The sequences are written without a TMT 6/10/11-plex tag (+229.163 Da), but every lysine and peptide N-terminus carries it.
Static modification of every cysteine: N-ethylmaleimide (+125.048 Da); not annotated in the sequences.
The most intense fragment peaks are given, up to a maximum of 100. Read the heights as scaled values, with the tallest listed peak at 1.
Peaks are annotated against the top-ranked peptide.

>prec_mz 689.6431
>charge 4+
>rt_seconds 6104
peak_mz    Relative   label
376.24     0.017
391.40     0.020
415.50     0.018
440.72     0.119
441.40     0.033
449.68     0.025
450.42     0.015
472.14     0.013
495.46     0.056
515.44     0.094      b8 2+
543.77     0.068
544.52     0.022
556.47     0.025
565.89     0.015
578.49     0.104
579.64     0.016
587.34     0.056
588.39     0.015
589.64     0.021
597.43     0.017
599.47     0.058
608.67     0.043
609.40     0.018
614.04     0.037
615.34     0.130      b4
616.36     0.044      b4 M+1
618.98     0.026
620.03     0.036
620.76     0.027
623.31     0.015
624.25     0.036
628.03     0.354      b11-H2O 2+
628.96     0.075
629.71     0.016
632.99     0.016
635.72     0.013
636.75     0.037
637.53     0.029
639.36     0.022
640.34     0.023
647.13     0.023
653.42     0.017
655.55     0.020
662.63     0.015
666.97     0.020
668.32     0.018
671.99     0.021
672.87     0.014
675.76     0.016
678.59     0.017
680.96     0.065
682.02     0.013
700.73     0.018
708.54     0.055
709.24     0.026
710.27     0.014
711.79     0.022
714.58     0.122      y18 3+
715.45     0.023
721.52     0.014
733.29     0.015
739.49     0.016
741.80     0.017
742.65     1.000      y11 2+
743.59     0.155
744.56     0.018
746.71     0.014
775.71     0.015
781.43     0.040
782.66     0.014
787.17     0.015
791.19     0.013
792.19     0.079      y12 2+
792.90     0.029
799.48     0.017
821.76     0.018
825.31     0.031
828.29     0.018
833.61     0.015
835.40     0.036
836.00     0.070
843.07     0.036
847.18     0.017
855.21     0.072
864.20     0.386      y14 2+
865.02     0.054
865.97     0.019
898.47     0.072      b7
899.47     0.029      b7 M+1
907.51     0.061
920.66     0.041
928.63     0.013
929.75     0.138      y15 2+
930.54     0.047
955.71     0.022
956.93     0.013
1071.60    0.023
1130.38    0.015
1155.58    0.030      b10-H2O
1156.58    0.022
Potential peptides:
#1 GQSLPSVMGSVPEGVLEDIKVR - near certain
Mods: only the fixed ones
Molecular formula: C115[13C]8H209N29[15N]2O37S
Precursor error: +2.8 ppm
Bond coverage: 5 of 21
Source protein: Actin-related protein 10 (Actr10, Q9QZB7)
Residues the ladder does not order: G1-L4, P5-V7, G9-S10, P12-R22

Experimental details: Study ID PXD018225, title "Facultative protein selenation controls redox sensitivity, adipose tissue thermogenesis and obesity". Biological source: Mus musculus. Enzyme: trypsin. Acquisition: CID on LTQ Orbitrap Velos. Low-resolution MS/MS; allow 0.5 m/z on fragment masses.